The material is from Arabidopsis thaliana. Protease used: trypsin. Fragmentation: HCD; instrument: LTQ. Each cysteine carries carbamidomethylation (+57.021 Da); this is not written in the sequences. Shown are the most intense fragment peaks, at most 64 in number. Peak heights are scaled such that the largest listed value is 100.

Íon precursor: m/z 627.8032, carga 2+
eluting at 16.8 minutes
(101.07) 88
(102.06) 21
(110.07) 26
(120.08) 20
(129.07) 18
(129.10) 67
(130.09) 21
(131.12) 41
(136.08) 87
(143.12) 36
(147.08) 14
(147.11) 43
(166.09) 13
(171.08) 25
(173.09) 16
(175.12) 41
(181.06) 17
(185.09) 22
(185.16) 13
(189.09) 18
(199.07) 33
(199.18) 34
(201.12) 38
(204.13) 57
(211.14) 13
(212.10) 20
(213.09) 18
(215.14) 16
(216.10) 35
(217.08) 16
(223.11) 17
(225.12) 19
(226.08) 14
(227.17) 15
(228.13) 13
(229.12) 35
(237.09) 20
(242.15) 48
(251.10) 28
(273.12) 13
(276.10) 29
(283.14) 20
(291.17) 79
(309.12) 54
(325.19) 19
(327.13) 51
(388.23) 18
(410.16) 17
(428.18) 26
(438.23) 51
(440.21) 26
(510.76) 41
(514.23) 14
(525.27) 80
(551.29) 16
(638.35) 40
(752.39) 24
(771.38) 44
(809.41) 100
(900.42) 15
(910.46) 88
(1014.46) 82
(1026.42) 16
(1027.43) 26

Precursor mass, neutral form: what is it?
The neutral mass is 1253.592 Da, from (m/z − 1.00728) × 2.

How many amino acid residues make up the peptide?
The peptide is 12 residues long.

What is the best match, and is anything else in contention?
ESQTGNLSFSGK (prob. 99%)

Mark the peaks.
101.07 is imm(Q), 102.06 is a(1), 120.08 is imm(F), 129.10 is y(1)-H2O, 130.09 is y(1)-NH3, 147.11 is y(1), 189.09 is a(2), 199.07 is b(2)-H2O, 204.13 is y(2), 217.08 is b(2), 273.12 is TGN internal, 291.17 is y(3), 327.13 is b(3)-H2O, 428.18 is b(4)-H2O, 438.23 is y(4), 510.76 is y(10)-H2O++, 525.27 is y(5), 638.35 is y(6), 752.39 is y(7), 809.41 is y(8), 910.46 is y(9)

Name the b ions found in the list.
b2.